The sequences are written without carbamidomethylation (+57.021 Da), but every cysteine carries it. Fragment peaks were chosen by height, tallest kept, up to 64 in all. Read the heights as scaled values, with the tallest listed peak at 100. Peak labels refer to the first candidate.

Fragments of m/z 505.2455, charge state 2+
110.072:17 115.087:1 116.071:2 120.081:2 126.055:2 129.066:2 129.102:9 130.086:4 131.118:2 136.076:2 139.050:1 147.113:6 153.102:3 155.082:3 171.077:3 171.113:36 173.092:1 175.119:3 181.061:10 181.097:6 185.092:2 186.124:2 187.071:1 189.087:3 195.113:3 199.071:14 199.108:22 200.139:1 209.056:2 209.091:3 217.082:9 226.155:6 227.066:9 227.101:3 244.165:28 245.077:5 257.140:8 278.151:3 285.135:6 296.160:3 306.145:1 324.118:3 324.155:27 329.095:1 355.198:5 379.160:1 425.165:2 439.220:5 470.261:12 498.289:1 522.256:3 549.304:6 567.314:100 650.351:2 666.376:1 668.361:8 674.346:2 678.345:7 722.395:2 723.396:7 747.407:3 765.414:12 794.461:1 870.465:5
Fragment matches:
y1-H2O	129.10
y1-NH3	130.09
y1	147.11
int(PT-CO)	171.11
int(PT-H2O)	181.10
int(PP)	195.11
int(PT)	199.11
int(PE-H2O)	209.09
a2	217.08
y2-H2O	226.16
b2-H2O	227.07
int(PE)	227.10
y2	244.17
b2	245.08
int(PTP-H2O)	278.15
int(PTP)	296.16
int(PPE-H2O)	306.15
b3-H2O	324.12
int(PPE)	324.16
y3-H2O	355.20
b4-H2O	425.17
y4	470.26
int(PTPPE)	522.26
y5-H2O	549.30
y5	567.31
y6-H2O	650.35
y6	668.36
y7-H2O	747.41
y7	765.41
Top hit: EDPTPPEPK, confident, 99%
Monoisotopic mass: 1008.4764 Da
Matched intensity: 72%
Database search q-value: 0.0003
Neutral mass: 1008.476 Da
Order not fixed by the main ion series: E1-D2, P6-E7

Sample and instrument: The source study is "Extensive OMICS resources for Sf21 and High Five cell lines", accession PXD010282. Organisms in this study: Spodoptera frugiperda and Trichoplusia ni. Experimental condition: strain: Sf21; material: cells; extract: tryptic peptides, high pH reversed-phase prefractionated; method: MaxQuant Andromeda peak list, HCD FTMS. Protein digestion was performed with trypsin. Charge deconvolution was applied to those fragments whose charge was readable.